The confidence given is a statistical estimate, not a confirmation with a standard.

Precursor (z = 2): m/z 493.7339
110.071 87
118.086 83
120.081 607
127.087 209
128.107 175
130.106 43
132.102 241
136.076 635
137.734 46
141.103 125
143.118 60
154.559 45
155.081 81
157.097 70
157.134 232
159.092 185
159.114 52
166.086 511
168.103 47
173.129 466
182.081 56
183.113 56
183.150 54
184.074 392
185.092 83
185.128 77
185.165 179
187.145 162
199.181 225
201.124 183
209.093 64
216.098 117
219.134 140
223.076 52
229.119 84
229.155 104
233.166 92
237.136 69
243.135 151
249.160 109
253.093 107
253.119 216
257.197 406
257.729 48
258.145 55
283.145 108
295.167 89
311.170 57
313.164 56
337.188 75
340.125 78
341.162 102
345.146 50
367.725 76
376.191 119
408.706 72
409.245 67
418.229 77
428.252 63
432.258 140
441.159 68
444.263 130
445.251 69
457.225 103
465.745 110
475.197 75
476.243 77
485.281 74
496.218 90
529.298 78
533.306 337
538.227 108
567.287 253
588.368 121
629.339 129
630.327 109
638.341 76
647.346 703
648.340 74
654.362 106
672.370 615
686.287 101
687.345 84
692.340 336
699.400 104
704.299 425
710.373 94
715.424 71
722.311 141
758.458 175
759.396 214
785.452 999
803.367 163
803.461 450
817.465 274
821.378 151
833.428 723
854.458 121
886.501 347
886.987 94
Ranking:
1) DHSPTPSVF (prob. 98%)
Calculated monoisotopic mass: 985.4505 Da | Precursor error: +2.8 ppm | Backbone bonds with an ion: 5 of 8 | Protein's organism: Homo sapiens | Measured neutral mass: 985.453 Da | Order taken from the database: D1-H2, P4-T5, P6-S7
Peaks accounted for: 166.086 = y_1; 647.346 = y_6; 253.093 = b_2; 340.125 = b_3; 538.227 = b_5; 722.311 = b_7; 821.378 = b_8; 704.299 = b_7-18; 803.367 = b_8-18; 110.071 = imm H; 120.081 = imm F

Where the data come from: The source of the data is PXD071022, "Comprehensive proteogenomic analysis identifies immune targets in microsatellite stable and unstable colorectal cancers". The sample was sourced from Homo sapiens. Experimental condition: material: primary tumor tissue (colon); clinical group: colorectal adenocarcinoma; extract: HLA class I peptides (W6/32 immunoprecipitation). Peptides analyzed as is, no protease digest. Acquisition was done on Orbitrap Ascend.